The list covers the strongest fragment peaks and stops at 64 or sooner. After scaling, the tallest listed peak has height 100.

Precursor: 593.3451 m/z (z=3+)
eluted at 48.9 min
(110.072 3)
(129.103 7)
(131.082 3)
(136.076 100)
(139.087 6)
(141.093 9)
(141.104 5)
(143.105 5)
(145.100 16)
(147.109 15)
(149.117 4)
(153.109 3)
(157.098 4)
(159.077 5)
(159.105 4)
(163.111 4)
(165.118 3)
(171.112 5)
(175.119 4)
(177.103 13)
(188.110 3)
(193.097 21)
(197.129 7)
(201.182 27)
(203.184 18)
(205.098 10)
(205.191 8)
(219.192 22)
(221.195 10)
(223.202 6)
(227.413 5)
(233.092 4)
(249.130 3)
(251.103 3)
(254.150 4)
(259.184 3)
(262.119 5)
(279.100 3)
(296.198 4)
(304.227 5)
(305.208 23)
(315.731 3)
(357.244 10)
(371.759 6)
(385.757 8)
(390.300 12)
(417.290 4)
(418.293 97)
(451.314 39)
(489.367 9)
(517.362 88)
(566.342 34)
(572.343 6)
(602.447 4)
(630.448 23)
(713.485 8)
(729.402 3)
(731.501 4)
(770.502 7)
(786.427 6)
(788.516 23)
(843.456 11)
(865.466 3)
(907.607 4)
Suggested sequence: [iTRAQ8plex]-LVLTGFGGYDK[iTRAQ8plex]
Confidence: high, 99%
Lower-ranked matches: none in contention
Mods: an iTRAQ 8-plex tag on the N-terminus and an iTRAQ 8-plex tag on K11; Explained intensity: 61%; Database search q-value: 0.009; Protein match: Synaptic vesicle membrane protein VAT-1 homolog (VAT1, A0A452EGM8); Species: Capra hircus; Termini: one end was not made by the enzyme; Order taken from the database: none
Fragment assignments: TG-CO internal (131.082) | Y immonium (136.076) | TG internal (159.077) | GF-CO internal (177.103) | GF internal (205.098) | GFG internal (262.119) | a1 (390.300) | b1 (418.293) | y1 (451.314) | a2 (489.367) | b2 (517.362) | y2 (566.342) | a3 (602.447) | b3 (630.448) | b4-H2O (713.485) | y3 (729.402) | b4 (731.501) | b5-H2O (770.502) | y4 (786.427) | b5 (788.516) | y5 (843.456)

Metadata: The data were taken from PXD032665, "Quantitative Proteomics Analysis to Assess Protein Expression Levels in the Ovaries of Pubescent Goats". The sample under study is from Capra hircus. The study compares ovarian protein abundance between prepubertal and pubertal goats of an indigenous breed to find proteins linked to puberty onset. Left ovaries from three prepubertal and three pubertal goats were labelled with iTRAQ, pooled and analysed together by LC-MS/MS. Sample conditions: strain: Anhui white goat; material: ovary; itraq mix: prepubertal and pubertal ovaries. enzyme=trypsin. Source instrument: Q Exactive HF.